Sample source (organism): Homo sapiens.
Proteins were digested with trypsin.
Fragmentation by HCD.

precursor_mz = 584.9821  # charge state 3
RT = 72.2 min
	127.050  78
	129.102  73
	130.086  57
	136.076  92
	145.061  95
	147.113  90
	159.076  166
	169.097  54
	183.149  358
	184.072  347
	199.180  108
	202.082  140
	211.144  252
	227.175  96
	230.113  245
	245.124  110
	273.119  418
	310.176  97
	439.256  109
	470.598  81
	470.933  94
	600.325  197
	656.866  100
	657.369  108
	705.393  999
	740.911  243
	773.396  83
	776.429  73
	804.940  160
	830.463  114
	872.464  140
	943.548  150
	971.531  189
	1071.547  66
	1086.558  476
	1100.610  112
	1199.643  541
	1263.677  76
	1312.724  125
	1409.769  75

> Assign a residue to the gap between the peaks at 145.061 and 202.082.
The distance between the peaks is 57.021, which fits the residue mass of glycine (G), 57.021.

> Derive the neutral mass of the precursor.
Applying (m/z − 1.00728) × 3 yields 1751.924 Da.

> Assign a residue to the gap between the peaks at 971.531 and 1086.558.
Gap: 115.027 | Match: aspartate (D) | Residue mass: 115.027

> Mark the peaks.
147.113 (y1) | 310.176 (y2) | 773.396 (y6) | 872.464 (y7) | 971.531 (y8) | 1086.558 (y9) | 1199.643 (y10) | 600.325 (y10^2+) | 1312.724 (y11) | 656.866 (y11^2+) | 1409.769 (y12) | 705.393 (y12^2+) | 740.911 (y13^2+) | 776.429 (y14^2+) | 804.940 (y15^2+) | 145.061 (b1) | 202.082 (b2) | 273.119 (b3) | 129.102 (y1-H2O) | 130.086 (y1-NH3) | 184.072 (b2-H2O) | 1263.677 (b13-NH3) | 245.124 (a3) | 169.097 (AP internal) | 183.149 (PI-CO internal) | 199.180 (II-CO internal) | 211.144 (PI internal) | 227.175 (II internal) | 439.256 (PIID internal) | 136.076 (immonium Y) | 657.369 (y11^2+ isotope)

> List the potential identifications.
{"(+43.01)-TGAAPIIDVVRSGYYK": "near certain"}

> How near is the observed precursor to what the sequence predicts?
The error is +2.2 ppm relative to the theoretical m/z of 584.9808.

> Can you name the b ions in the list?
b1, b2 and b3.